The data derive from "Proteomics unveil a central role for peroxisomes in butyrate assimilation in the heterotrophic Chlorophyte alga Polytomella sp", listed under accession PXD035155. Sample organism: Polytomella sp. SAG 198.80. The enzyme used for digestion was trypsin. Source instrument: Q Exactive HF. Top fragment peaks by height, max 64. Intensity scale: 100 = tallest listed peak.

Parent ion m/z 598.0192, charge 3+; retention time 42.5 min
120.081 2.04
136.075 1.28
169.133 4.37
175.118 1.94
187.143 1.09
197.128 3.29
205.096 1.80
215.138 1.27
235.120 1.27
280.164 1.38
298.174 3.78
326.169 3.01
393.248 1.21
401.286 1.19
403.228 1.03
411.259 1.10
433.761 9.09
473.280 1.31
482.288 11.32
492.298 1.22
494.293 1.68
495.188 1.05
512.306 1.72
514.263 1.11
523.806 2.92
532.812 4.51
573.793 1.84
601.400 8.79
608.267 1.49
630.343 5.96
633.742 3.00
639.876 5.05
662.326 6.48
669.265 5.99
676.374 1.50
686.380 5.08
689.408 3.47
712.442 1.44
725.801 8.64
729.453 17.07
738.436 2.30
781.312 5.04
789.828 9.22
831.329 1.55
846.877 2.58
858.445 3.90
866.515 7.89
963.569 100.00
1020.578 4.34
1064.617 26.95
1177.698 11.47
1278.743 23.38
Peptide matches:
- FGIPVTLTPHQSIILR, 0.99
PTMs: none | Molecular formula: C84H138N22O21 | Calculated monoisotopic mass: 1791.0407 Da | Matched intensity: 76% | Source protein: assimilatory sulfite reductase (ferredoxin) (PPAR00522_LOCUS3157, A0A7S0UMK6) | Protein positions: 438-453 | Neutral mass: 1791.036 Da
Peak annotations:
120.081 2.04 "imm(F)"
136.075 1.28 "?"
169.133 4.37 "int(PV-CO)"
175.118 1.94 "y1"
187.143 1.09 "int(TL-CO)"
197.128 3.29 "int(PV)"
205.096 1.80 "b2"
215.138 1.27 "int(TL)"
235.120 1.27 "int(PH)"
280.164 1.38 "int(PVT-H2O)"
298.174 3.78 "int(PVT)"
326.169 3.01 "?"
393.248 1.21 "?"
401.286 1.19 "y3"
403.228 1.03 "?"
411.259 1.10 "int(IPVT)"
433.761 9.09 "y7²⁺"
473.280 1.31 "y8-H2O²⁺"
482.288 11.32 "y8²⁺"
492.298 1.22 "?"
494.293 1.68 "?"
495.188 1.05 "?"
512.306 1.72 "int(PVTLT)"
514.263 1.11 "?"
523.806 2.92 "y9-H2O²⁺"
532.812 4.51 "y9²⁺"
573.793 1.84 "?"
601.400 8.79 "y5"
608.267 1.49 "?"
630.343 5.96 "?"
633.742 3.00 "?"
639.876 5.05 "y11²⁺"
662.326 6.48 "?"
669.265 5.99 "?"
676.374 1.50 "int(PHQSII)"
686.380 5.08 "?"
689.408 3.47 "y12²⁺"
712.442 1.44 "?"
725.801 8.64 "?"
729.453 17.07 "y6"
738.436 2.30 "?"
781.312 5.04 "?"
789.828 9.22 "?"
831.329 1.55 "?"
846.877 2.58 "?"
858.445 3.90 "?"
866.515 7.89 "y7"
963.569 100.00 "y8"
1020.578 4.34 "?"
1064.617 26.95 "y9"
1177.698 11.47 "y10"
1278.743 23.38 "y11"
Another precursor seems to contribute: EMAYIPLDPVMQAQGK (3+), giving 403.228 = y4 | 495.188 = b4 | 662.326 = y6 | 858.445 = y8